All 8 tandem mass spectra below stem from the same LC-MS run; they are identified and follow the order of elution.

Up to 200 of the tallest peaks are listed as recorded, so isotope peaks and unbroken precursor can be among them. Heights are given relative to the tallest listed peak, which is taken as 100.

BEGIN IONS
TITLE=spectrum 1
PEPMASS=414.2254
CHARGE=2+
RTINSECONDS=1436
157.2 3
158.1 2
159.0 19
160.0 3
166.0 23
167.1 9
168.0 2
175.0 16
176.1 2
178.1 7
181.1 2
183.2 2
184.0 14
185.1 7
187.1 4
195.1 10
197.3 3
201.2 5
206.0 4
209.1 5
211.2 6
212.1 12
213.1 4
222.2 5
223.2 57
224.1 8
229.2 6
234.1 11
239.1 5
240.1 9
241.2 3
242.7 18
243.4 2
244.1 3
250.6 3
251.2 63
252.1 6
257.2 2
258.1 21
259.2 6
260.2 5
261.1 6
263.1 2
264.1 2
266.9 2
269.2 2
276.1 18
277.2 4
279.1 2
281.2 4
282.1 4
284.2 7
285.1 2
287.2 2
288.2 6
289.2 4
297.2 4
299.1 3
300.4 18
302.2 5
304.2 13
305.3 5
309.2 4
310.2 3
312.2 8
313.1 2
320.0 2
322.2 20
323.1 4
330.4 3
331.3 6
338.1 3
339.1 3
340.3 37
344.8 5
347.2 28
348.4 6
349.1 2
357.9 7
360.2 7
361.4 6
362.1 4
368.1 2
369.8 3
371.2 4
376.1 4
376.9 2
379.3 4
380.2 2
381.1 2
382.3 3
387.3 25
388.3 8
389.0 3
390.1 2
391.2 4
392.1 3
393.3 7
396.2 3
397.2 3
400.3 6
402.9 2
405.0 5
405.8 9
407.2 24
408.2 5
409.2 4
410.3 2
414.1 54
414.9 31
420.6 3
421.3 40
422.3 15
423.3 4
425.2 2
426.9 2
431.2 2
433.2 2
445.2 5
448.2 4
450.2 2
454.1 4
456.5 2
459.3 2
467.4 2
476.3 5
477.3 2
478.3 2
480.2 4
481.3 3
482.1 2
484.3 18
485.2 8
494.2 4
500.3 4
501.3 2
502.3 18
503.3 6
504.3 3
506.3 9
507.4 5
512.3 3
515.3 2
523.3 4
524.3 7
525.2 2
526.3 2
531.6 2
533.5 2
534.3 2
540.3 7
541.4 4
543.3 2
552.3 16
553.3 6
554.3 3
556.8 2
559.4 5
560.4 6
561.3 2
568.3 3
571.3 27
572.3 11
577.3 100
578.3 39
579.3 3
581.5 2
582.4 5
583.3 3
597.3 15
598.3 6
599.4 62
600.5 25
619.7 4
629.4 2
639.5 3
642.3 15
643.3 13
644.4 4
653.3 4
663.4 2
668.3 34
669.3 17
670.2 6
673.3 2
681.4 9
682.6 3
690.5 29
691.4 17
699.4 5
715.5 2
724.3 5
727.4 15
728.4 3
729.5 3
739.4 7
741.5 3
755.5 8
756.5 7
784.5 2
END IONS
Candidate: HLAVMEK
Reliability: 99%
PTMs: none | Elemental formula: C36H62N10O10S | Share of listed intensity explained: 30% | Neutral mass: 826.436 Da
Annotated peaks: 223.2 a2, 251.2 b2, 258.1 y2-H2O, 276.1 y2, 304.2 b3-H2O, 322.2 b3, 407.2 y3, 408.2 y3 iso1, 421.3 b4, 422.3 b4 iso1, 506.3 y4, 552.3 b5, 553.3 b5 iso1, 577.3 y5, 578.3 y5 iso1, 681.4 b6, 690.5 y6, 691.4 y6 iso1

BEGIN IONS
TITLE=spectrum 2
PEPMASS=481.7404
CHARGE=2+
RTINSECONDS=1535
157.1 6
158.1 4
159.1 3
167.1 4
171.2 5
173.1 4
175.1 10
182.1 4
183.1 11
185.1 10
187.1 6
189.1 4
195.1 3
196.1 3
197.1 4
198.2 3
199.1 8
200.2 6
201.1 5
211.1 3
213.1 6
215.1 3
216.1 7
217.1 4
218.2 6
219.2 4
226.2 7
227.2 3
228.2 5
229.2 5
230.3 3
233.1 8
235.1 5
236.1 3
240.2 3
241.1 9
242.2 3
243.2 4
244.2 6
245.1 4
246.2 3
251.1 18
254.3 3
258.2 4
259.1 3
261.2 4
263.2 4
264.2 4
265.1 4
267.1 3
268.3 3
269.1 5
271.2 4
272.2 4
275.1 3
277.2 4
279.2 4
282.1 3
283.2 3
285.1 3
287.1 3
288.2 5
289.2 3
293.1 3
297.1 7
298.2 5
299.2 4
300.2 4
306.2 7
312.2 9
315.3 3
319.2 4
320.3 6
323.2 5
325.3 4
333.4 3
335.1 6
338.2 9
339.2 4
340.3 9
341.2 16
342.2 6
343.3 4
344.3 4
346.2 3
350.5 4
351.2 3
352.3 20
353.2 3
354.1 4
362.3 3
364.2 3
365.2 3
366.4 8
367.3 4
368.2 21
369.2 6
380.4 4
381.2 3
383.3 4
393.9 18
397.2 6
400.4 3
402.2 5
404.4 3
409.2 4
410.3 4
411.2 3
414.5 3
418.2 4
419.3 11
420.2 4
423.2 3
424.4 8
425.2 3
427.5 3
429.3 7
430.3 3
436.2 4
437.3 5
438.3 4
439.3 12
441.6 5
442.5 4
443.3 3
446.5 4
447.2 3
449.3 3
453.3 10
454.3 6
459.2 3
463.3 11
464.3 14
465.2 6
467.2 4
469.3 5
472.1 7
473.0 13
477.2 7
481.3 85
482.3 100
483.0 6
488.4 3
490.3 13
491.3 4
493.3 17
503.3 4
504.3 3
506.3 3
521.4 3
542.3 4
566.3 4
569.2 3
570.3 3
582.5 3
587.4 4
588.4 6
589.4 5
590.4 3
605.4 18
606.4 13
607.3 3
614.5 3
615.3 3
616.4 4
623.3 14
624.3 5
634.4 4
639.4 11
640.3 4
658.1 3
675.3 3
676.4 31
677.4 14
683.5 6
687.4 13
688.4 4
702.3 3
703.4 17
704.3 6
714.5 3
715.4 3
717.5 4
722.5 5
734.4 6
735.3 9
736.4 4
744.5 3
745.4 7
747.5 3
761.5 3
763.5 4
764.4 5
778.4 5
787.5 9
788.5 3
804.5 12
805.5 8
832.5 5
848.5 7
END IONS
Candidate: ASQADAIMR
Reliability: 99%
PTMs: none | Elemental formula: C38H67N13O14S | Share of listed intensity explained: 12% | Neutral mass: 961.466 Da
Annotated peaks: 175.1 y1, 287.1 b3, 306.2 y2, 340.3 b4-H2O, 419.3 y3, 420.2 y3 iso1, 473.0 p-H2O++, 490.3 y4, 491.3 y4 iso1, 605.4 y5, 639.4 b7-H2O, 676.4 y6, 677.4 y6 iso1, 804.5 y7

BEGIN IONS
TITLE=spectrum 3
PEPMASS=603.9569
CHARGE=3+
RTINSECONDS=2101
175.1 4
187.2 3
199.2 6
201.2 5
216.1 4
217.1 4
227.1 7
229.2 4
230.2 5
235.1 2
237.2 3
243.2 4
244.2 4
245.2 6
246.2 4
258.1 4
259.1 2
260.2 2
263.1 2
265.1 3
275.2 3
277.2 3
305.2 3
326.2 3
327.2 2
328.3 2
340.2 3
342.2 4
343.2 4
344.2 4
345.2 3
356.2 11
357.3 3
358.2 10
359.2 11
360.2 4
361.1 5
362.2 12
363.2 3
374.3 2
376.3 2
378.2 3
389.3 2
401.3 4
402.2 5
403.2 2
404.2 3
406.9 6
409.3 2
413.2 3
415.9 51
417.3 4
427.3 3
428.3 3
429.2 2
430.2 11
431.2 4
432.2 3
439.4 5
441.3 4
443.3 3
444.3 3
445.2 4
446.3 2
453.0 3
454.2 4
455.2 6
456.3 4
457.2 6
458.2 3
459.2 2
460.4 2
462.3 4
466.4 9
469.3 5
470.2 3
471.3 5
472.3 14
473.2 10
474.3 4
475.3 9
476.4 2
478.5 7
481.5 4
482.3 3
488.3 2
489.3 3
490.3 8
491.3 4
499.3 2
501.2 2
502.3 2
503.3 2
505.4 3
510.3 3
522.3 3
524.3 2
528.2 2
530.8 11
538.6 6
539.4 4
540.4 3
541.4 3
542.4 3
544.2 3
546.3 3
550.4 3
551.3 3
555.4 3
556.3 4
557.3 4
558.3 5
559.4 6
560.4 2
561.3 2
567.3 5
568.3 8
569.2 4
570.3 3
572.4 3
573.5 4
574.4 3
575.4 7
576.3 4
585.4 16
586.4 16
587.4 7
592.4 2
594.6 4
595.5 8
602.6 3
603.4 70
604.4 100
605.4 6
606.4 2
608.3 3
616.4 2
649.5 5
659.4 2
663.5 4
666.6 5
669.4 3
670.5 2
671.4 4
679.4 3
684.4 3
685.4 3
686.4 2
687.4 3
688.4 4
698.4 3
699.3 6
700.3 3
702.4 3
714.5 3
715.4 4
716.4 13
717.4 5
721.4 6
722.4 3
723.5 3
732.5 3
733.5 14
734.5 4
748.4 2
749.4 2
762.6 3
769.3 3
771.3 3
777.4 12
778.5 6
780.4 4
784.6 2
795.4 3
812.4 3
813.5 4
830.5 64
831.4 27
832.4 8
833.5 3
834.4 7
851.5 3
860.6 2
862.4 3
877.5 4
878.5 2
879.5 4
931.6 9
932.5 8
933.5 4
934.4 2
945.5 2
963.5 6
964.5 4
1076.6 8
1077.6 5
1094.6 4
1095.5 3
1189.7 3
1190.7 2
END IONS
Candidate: MNDELLYTPEEISQK
Reliability: 99%
PTMs: none | Elemental formula: C78H124N18O29S | Share of listed intensity explained: 27% | Neutral mass: 1808.849 Da
Annotated peaks: 275.2 y2, 361.1 b3, 362.2 y3, 363.2 y3 iso1, 406.9 y7-H2O++, 415.9 y7++, 466.4 y8++, 472.3 b4-H2O, 475.3 y4, 476.4 y4 iso1, 490.3 b4, 575.4 a5, 585.4 b5-H2O, 586.4 y5-H2O, 699.3 b6-NH3, 700.3 b6-NH3 iso1, 733.5 y6, 734.5 y6 iso1, 830.5 y7, 831.4 y7 iso1, 879.5 b7, 931.6 y8, 963.5 b8-NH3, 964.5 b8-NH3 iso1, 1076.6 y9-H2O, 1094.6 y9, 1095.5 y9 iso1

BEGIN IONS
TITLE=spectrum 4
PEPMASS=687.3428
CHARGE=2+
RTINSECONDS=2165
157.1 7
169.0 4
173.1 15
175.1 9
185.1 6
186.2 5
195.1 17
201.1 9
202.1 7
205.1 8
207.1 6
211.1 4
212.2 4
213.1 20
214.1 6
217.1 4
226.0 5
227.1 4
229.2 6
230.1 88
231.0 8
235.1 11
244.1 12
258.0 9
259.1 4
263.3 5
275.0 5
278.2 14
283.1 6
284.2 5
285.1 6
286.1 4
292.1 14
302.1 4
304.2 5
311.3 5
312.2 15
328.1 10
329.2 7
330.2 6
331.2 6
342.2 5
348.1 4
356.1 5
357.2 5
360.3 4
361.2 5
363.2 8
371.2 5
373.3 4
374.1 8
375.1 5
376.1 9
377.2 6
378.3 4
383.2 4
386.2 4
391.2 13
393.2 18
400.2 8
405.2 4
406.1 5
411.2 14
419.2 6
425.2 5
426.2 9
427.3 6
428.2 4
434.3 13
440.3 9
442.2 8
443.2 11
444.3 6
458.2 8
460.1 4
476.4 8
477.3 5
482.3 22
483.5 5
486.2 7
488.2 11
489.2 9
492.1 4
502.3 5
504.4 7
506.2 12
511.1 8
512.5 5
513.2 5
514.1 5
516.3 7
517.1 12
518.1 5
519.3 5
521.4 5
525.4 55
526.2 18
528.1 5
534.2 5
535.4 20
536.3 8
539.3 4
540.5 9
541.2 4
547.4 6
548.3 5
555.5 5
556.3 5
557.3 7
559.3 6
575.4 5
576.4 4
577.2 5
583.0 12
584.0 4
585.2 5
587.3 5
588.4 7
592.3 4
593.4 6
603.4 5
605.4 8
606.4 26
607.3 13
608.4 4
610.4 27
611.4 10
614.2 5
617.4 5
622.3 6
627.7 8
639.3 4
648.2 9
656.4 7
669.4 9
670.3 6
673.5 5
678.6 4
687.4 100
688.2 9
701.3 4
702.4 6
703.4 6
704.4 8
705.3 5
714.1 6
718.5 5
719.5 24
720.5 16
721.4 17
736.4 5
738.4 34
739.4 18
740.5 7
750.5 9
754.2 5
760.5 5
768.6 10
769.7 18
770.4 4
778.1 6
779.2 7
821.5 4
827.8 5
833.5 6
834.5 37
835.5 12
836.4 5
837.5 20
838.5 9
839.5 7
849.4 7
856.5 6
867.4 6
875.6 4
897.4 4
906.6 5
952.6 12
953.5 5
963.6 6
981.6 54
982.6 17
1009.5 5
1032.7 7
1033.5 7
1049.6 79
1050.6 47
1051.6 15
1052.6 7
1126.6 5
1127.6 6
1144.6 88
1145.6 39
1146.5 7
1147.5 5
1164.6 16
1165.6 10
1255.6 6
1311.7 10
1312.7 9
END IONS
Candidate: TQYFDLATGVMK
Reliability: 99%
PTMs: none | Elemental formula: C62H96N14O19S | Share of listed intensity explained: 26% | Neutral mass: 1372.671 Da
Annotated peaks: 212.2 b2-H2O, 213.1 b2-NH3, 230.1 b2, 278.2 y2, 376.1 b3-NH3, 393.2 b3, 434.3 y4, 535.4 y5, 536.3 y5 iso1, 588.4 y6-H2O, 606.4 y6, 607.3 y6 iso1, 702.4 y7-NH3, 719.5 y7, 750.5 b6-H2O, 834.5 y8, 835.5 y8 iso1, 963.6 y9-H2O, 981.6 y9, 982.6 y9 iso1, 1126.6 y10-H2O, 1127.6 y10-NH3, 1144.6 y10, 1145.6 y10 iso1, 1255.6 y11-NH3

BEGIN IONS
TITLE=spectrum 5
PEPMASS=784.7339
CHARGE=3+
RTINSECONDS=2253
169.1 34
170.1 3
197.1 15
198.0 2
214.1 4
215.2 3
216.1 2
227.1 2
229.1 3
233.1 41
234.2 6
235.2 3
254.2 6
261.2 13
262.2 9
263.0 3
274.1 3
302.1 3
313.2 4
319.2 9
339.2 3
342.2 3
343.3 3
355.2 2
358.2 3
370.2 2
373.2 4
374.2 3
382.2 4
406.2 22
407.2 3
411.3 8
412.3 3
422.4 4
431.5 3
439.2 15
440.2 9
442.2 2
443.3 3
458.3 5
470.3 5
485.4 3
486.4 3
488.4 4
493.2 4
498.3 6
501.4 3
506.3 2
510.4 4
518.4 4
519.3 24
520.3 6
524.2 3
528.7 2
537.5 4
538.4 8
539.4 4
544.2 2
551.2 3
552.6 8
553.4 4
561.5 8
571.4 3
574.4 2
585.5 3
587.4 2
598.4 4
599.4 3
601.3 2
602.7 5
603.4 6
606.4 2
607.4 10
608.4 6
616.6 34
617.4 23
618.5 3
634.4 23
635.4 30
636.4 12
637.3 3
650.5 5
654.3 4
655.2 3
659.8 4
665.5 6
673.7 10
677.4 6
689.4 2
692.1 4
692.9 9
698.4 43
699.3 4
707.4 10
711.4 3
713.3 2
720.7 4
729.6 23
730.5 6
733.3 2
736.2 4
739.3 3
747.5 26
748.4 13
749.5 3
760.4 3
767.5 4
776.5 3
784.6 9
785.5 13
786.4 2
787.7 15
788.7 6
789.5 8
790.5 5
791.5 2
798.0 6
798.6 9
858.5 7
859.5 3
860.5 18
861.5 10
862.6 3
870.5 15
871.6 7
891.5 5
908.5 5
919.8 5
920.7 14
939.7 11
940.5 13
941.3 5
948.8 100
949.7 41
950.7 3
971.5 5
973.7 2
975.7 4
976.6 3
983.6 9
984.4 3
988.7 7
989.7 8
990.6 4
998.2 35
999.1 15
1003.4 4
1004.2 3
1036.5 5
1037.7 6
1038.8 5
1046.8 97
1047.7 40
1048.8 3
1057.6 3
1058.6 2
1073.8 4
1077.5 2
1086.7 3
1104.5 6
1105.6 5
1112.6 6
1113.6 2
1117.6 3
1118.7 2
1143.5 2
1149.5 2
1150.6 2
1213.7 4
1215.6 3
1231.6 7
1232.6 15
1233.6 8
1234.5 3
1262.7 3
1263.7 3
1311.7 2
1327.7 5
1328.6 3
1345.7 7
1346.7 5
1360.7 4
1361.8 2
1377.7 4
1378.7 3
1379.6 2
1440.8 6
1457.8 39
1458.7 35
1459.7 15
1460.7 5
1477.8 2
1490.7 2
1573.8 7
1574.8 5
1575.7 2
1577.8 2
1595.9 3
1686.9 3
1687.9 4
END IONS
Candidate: FLPVGPFHPENEQIIDISGDK
Reliability: 99%
PTMs: none | Elemental formula: C108H162N26O33 | Share of listed intensity explained: 42% | Neutral mass: 2351.180 Da
Annotated peaks: 233.1 a2, 261.2 b2, 262.2 y2, 319.2 y3, 358.2 b3, 406.2 y4, 407.2 y4 iso1, 439.2 b4-H2O or b8-H2O++, 519.3 y5, 520.3 y5 iso1, 552.6 b10-H2O++, 607.4 y11-H2O++, 616.6 y11++, 634.4 y6, 698.4 y19+++, 729.6 y13++, 747.5 y7, 748.4 y7 iso1, 860.5 y8, 861.5 y8 iso1, 939.7 y17-H2O++, 948.8 y17++, 998.2 y18++, 1046.8 y19++, 1117.6 y10, 1118.7 y10 iso1, 1231.6 y11, 1360.7 y12, 1361.8 y12 iso1, 1457.8 y13, 1458.7 y13 iso1

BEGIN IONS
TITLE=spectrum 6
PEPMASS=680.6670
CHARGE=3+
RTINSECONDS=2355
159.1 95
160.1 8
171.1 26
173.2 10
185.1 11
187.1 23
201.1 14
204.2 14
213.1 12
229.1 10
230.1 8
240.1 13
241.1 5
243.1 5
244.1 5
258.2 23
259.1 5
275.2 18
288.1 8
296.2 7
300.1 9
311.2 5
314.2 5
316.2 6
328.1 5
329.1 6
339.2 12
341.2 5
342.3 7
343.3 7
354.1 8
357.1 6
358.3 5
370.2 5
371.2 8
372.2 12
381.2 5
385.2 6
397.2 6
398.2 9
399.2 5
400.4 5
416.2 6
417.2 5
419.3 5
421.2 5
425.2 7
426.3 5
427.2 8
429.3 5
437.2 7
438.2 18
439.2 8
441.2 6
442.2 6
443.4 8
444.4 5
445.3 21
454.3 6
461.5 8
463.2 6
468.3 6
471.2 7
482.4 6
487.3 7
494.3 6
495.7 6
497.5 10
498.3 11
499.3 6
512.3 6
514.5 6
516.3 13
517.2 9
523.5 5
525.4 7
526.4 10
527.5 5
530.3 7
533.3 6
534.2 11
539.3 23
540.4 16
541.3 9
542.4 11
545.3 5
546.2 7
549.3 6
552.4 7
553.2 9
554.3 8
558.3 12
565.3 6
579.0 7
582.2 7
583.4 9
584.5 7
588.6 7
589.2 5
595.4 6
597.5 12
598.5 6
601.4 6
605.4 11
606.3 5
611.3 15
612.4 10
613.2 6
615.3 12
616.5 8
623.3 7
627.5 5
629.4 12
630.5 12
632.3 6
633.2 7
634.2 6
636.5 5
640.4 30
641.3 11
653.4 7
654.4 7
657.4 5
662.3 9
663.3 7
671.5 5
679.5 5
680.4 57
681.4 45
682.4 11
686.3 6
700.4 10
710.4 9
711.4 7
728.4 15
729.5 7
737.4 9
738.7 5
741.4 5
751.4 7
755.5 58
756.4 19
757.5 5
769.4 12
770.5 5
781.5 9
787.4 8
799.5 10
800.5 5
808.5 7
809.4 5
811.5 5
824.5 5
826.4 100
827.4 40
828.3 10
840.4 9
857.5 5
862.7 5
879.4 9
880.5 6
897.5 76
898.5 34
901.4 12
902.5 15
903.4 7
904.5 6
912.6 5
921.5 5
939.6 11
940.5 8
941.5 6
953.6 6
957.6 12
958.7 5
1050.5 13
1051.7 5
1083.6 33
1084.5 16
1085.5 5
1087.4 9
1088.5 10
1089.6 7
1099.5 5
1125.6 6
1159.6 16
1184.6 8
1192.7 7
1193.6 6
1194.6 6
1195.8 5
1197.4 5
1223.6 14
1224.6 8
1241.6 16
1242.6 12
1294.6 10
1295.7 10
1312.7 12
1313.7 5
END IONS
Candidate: AVSVEELAGTWAADTTYAGK
Reliability: 99%
PTMs: none | Elemental formula: C90H138N22O32 | Share of listed intensity explained: 39% | Neutral mass: 2038.979 Da
Annotated peaks: 159.1 immonium W, 171.1 b2, 187.1 y2-NH3, 204.2 y2, 258.2 b3, 275.2 y3, 339.2 b4-H2O, 357.1 b4, 438.2 y4, 539.3 y5, 542.4 y10++, 615.3 b6, 640.4 y6, 641.3 y6 iso1, 700.4 a7, 710.4 b7-H2O, 728.4 b7, 729.5 b7 iso1, 737.4 y7-H2O, 755.5 y7, 756.4 y7 iso1, 781.5 b8-H2O, 799.5 b8, 800.5 b8 iso1, 826.4 y8, 827.4 y8 iso1, 897.5 y9, 898.5 y9 iso1, 957.6 b10, 958.7 b10 iso1, 1083.6 y10, 1084.5 y10 iso1, 1184.6 y11, 1241.6 y12, 1242.6 y12 iso1, 1312.7 y13, 1313.7 y13 iso1

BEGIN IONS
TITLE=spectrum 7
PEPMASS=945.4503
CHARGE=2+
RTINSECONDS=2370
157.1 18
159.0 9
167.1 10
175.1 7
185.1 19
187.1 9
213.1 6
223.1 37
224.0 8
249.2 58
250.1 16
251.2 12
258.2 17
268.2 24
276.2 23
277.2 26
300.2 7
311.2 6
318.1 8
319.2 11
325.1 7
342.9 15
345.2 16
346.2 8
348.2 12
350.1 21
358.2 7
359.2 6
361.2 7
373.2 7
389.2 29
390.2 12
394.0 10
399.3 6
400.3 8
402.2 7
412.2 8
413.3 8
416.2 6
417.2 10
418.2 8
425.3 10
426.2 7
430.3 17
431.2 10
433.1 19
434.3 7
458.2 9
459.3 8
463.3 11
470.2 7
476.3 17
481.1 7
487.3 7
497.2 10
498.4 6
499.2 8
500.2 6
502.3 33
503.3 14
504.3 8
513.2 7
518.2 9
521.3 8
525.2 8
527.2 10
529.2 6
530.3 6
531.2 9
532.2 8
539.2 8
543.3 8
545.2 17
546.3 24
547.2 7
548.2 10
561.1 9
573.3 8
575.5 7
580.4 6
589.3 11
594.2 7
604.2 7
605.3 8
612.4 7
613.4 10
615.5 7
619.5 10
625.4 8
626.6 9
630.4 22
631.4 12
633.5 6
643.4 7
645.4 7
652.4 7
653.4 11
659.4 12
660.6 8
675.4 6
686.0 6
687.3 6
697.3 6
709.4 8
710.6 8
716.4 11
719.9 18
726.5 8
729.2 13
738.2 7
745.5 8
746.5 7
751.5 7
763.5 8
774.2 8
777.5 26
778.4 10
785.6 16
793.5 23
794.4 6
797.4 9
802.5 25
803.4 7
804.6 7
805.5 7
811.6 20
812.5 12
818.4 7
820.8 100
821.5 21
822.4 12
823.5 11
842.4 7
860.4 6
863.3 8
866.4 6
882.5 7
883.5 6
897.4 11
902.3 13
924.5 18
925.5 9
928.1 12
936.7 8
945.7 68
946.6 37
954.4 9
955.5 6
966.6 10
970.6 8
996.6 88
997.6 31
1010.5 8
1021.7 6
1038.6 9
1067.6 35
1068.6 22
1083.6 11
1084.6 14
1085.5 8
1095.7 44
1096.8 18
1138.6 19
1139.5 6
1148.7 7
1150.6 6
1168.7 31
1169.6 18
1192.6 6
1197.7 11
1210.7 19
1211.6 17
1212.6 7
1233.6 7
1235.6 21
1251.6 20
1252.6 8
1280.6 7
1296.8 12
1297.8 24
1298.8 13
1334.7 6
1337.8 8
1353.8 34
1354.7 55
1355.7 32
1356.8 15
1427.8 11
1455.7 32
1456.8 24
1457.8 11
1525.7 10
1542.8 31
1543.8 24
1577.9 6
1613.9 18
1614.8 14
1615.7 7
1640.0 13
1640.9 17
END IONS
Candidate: SYPSTGSDGNFFQILEK
Reliability: 99%
PTMs: none | Elemental formula: C85H124N20O29 | Share of listed intensity explained: 28% | Neutral mass: 1888.886 Da
Annotated peaks: 223.1 a2, 258.2 y2-H2O, 276.2 y2, 348.2 b3, 389.2 y3, 417.2 b4-H2O, 502.3 y4, 503.3 y4 iso1, 518.2 b5-H2O, 612.4 y5-H2O, 613.4 y5-NH3, 630.4 y5, 631.4 y5 iso1, 652.4 a7, 777.5 y6, 778.4 y6 iso1, 820.8 y15++, 924.5 y7, 925.5 y7 iso1, 936.7 p-H2O++, 1038.6 y8, 1095.7 y9, 1096.8 y9 iso1, 1192.6 y10-H2O, 1210.7 y10, 1211.6 y10 iso1, 1280.6 y11-NH3, 1297.8 y11, 1298.8 y11 iso1, 1354.7 y12, 1355.7 y12 iso1, 1455.7 y13, 1456.8 y13 iso1, 1525.7 y14-NH3, 1542.8 y14, 1543.8 y14 iso1

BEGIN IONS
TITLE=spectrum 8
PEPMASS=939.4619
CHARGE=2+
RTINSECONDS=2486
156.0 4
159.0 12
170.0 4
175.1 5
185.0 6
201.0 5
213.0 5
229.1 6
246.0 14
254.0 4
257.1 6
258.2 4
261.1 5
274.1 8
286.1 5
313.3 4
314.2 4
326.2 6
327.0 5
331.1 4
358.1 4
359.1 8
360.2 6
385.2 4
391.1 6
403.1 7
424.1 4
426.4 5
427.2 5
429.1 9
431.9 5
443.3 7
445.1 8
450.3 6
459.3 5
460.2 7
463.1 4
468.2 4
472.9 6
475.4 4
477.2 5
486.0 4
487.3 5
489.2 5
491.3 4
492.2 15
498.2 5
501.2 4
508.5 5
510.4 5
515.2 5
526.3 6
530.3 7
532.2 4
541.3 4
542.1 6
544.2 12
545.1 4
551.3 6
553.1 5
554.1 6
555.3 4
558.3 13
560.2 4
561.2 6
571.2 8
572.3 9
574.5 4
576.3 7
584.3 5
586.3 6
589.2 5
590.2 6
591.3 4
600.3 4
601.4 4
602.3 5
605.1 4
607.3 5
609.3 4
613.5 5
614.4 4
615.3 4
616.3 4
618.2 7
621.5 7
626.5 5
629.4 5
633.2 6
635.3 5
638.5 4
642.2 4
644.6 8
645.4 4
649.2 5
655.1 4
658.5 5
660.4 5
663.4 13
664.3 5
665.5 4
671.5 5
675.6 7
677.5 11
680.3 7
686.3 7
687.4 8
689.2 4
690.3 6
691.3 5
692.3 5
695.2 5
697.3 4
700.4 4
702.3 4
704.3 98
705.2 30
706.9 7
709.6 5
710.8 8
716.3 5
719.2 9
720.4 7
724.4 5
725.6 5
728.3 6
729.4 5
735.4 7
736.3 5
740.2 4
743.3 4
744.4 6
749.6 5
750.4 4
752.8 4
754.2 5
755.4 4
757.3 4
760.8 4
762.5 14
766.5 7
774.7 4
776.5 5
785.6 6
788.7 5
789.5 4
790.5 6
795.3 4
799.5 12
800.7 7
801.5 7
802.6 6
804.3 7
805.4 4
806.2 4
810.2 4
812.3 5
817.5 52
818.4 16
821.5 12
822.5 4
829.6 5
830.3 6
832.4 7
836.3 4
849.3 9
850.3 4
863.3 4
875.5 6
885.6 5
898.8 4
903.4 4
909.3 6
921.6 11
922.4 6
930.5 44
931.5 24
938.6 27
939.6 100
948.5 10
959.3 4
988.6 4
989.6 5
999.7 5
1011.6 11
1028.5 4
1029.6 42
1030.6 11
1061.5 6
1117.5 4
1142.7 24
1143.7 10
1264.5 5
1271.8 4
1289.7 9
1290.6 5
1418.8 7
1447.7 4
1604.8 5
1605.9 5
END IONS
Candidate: WSGEEFLVILPDTDEK
Reliability: 99%
PTMs: none | Elemental formula: C86H128N18O29 | Share of listed intensity explained: 30% | Neutral mass: 1876.909 Da
Annotated peaks: 246.0 a2, 274.1 b2, 313.3 b3-H2O, 460.2 b4, 492.2 y4, 571.2 b5-H2O, 572.3 b5-NH3 or y10++, 590.2 y5-NH3, 607.3 y5, 686.3 y6-H2O, 687.4 y6-NH3, 704.3 y6, 705.2 y6 iso1, 799.5 y7-H2O, 817.5 y7, 818.4 y7 iso1, 821.5 a7, 849.3 b7, 850.3 b7 iso1, 948.5 b8, 1011.6 y9-H2O, 1029.6 y9, 1030.6 y9 iso1, 1061.5 b9, 1142.7 y10, 1143.7 y10 iso1, 1289.7 y11, 1290.6 y11 iso1, 1418.8 y12, 1604.8 y14, 1605.9 y14 iso1

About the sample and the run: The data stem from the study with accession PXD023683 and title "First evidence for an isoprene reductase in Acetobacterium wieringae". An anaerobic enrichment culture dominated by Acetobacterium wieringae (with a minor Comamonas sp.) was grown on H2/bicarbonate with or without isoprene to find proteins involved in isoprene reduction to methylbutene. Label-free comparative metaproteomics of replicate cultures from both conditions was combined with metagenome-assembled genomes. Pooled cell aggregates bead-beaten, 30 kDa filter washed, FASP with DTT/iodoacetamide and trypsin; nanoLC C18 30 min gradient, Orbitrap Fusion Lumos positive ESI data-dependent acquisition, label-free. Experimental condition: organism: enrichment culture (Acetobacterium wieringae and Comamonas sp.); material: cells; medium: H2/bicarbonate minimal medium; treatment: no isoprene; time: 10 days. Proteins were proteolysed with trypsin. Acquisition details: instrument Orbitrap Fusion Lumos, fragmentation HCD. The fragment scans are low resolution (about ±0.5 m/z).